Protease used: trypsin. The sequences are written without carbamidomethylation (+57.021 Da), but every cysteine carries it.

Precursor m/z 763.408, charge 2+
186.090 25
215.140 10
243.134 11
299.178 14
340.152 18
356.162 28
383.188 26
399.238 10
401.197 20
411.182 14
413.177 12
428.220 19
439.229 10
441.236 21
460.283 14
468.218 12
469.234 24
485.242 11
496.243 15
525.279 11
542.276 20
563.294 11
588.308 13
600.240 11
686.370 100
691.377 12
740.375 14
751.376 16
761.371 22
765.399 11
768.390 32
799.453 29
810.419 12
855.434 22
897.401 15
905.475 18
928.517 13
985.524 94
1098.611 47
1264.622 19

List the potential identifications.
ANLELGELPEEIAK (confidence 99%)

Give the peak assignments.
186.090: b2 | 299.178: b3 | 411.182: b4-NH3 | 428.220: b4 | 460.283: y4 | 469.234: int. ELPE | 686.370: y6 | 799.453: y7 | 928.517: y8 | 985.524: y9 | 1098.611: y10

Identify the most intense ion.
The peak at m/z 686.370 is y6: the last 6 residues (PEEIAK), charge 1+.

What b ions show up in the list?
b2, b3 and b4.

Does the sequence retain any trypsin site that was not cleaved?
No, none.

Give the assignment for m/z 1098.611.
Peak m/z 1098.611 -> y10: the last 10 residues (LGELPEEIAK), charge 1+.